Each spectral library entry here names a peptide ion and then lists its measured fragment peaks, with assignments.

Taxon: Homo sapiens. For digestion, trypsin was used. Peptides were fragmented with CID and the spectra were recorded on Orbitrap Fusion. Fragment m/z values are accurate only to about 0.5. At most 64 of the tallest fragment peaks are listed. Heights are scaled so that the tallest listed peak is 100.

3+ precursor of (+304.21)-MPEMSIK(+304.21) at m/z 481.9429
201.12	2	?
282.78	7	y2^2
326.31	8	y3^2
388.35	1	?
391.68	5	y4^2
397.13	9	b4^2
397.92	2	?
410.60	1	?
422.77	1	?
426.94	3	?
431.56	28	b5-H2O^2
432.25	9	?
436.25	3	b1
437.33	2	?
440.78	29	b5^2
446.42	1	?
450.28	9	?
451.29	100	y1
452.27	17	y1 M+1
453.14	1	?
456.98	1	?
469.96	3	?
471.89	1	?
473.04	3	?
474.05	3	?
476.06	24	precursor-H2O^3
488.33	46	b6-H2O^2
489.31	1	?
497.32	51	b6^2
498.28	2	?
564.47	8	y2
565.48	2	y2 M+1
576.12	2	?
651.47	2	y3
652.53	1	y3 M+1
662.38	8	b3
663.48	2	b3 M+1
793.34	5	b4
794.31	2	b4 M+1
861.54	1	?
862.43	14	b5-H2O
863.42	3	b5-H2O M+1
864.24	1	?
880.42	7	b5
Estimated probability: 0.85

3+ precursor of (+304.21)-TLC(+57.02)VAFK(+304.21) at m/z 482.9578
181.65	33	?
191.10	3	?
218.93	3	?
232.64	5	?
254.47	7	?
276.72	24	?
298.72	5	?
299.74	16	y2^2
321.15	5	?
335.17	12	y3^2
338.74	18	?
344.40	8	?
362.20	4	?
380.31	3	?
384.65	4	?
386.68	12	?
388.27	3	?
389.61	27	b4^2
390.22	12	?
404.94	4	?
425.13	100	b5^2
425.79	38	?
434.16	3	?
438.59	3	?
439.91	13	?
446.80	2	?
450.49	6	?
451.31	46	y1
452.18	10	y1 M+1
454.15	3	?
460.83	3	?
465.03	6	?
466.49	3	?
468.39	4	?
471.62	7	?
473.98	23	?
476.80	13	?
498.95	39	b6^2
526.36	3	?
538.08	15	?
538.92	4	?
547.35	3	?
570.31	4	?
585.83	3	?
590.99	3	?
597.46	4	?
598.40	42	y2
599.33	14	y2 M+1
606.79	5	?
614.38	6	?
658.48	8	?
659.37	3	?
669.41	9	y3
676.33	4	?
679.31	3	b3
680.28	5	?
702.52	9	?
746.52	8	?
772.42	9	?
778.43	6	b4
779.35	3	b4 M+1
790.57	3	?
849.54	9	b5
850.41	4	b5 M+1
Estimated probability: 0.98

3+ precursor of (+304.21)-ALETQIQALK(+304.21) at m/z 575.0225
242.10	4	?
288.17	4	?
323.16	4	?
351.33	7	?
373.34	5	?
382.35	10	y4^2
388.27	5	?
407.87	7	?
415.14	5	?
415.86	4	?
424.34	11	b5^2
438.66	7	?
450.40	8	?
451.32	100	y1
452.23	16	y1 M+1
480.95	63	b6^2
515.46	12	?
517.32	7	?
521.94	9	?
523.09	5	?
535.99	6	?
539.60	15	?
543.56	5	?
544.89	29	?
546.14	6	?
547.24	4	?
548.31	8	?
552.96	4	?
554.21	4	?
557.49	5	?
559.09	6	?
560.11	4	?
563.22	16	?
564.38	49	y2
565.52	15	y2 M+1
566.55	11	?
569.01	4	?
580.50	75	b8^2
585.88	4	?
592.60	5	?
595.01	9	?
615.60	4	?
618.39	7	?
619.33	4	?
627.46	5	?
628.20	8	?
630.06	5	?
635.45	23	y3
636.79	89	b9^2
637.42	58	?
674.32	7	?
693.70	4	?
713.59	6	?
714.64	8	?
722.74	5	?
741.77	15	?
763.53	10	y4
764.52	4	y4 M+1
798.57	9	?
847.41	22	b5
848.52	8	b5 M+1
861.45	7	?
960.59	7	b6
961.59	4	b6 M+1
Estimated probability: 0.99

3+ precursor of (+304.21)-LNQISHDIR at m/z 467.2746
175.11	3	?
195.83	2	?
226.12	3	?
253.03	3	?
266.73	6	?
270.58	6	?
271.20	3	?
275.18	10	?
288.26	67	y2
289.23	8	?
305.22	5	?
314.25	7	y5^2
321.90	4	?
330.83	12	b3^2
340.06	4	?
356.32	3	?
364.77	4	?
370.76	5	y6^2
373.23	2	?
380.17	3	?
387.24	3	?
403.24	4	y3
411.29	3	?
418.39	10	b1
419.27	4	b1 M+1
422.54	4	?
426.28	3	?
430.93	6	?
449.24	4	?
450.36	2	?
451.32	7	?
452.46	4	?
455.59	6	?
458.02	8	?
458.97	4	?
461.50	28	precursor-H2O^3
474.54	2	?
490.46	3	?
499.36	3	b6^2
532.38	8	b2
533.27	3	b2 M+1
540.34	9	y4
541.24	3	y4 M+1
547.65	3	?
548.59	13	?
556.80	100	b7^2
557.41	48	?
564.60	2	?
613.63	4	?
620.49	2	?
622.11	4	?
622.99	5	?
623.72	2	?
627.35	45	y5
628.36	12	y5 M+1
647.42	3	?
659.52	3	?
660.46	26	b3
661.40	9	b3 M+1
740.38	5	y6
741.41	3	y6 M+1
773.59	6	b4
774.54	3	b4 M+1
860.59	3	b5
Estimated probability: 0.99